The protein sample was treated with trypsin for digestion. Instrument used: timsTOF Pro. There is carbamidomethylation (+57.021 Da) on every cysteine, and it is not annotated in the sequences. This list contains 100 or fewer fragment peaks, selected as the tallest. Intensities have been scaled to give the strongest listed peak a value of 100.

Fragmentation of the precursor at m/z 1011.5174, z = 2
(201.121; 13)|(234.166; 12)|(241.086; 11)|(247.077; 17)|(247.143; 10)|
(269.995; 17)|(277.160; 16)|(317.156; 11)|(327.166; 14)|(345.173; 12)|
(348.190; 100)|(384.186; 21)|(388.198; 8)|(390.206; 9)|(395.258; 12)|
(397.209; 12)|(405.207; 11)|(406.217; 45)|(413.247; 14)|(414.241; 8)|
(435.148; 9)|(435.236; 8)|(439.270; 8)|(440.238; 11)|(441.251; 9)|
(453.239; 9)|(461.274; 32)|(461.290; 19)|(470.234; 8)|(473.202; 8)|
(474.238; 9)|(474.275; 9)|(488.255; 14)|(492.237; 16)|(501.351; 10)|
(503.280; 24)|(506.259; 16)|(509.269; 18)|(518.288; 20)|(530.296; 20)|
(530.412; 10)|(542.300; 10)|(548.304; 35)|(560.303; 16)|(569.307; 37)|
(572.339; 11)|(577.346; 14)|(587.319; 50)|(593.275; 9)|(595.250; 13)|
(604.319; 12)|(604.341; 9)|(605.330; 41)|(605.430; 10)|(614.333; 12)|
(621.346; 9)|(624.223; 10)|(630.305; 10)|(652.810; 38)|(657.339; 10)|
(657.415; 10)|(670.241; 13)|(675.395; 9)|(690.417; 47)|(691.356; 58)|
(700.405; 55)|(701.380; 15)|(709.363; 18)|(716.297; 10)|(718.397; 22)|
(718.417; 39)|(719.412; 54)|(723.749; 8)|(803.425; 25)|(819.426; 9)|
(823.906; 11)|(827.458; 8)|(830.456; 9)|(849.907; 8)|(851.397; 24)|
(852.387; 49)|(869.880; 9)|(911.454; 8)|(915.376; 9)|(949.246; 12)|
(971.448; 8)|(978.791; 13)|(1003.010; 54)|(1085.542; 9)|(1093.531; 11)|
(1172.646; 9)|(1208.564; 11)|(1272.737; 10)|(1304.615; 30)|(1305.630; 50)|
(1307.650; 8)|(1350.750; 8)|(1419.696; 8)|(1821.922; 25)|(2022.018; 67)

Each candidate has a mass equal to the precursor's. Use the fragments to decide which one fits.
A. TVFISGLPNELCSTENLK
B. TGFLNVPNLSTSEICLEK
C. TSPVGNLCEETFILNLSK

TVFISGLPNELCSTENLK, choice A.

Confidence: 99%
Peak annotations:
* 503.280 = y4
* 604.341 = y5
* 691.356 = y6
* 851.397 = y7
* 1093.531 = y9
* 1304.615 = y11
* 652.810 = y11 2+
* 709.363 = y12 2+
* 1821.922 = y16
* 911.454 = y16 2+
* 201.121 = b2
* 348.190 = b3
* 461.274 = b4
* 548.304 = b5
* 605.330 = b6
* 718.417 = b7
* 530.296 = b5-H2O
* 587.319 = b6-H2O
* 700.405 = b7-H2O
* 690.417 = a7
* 1003.010 = precursor-NH3 2+
* 2022.018 = precursor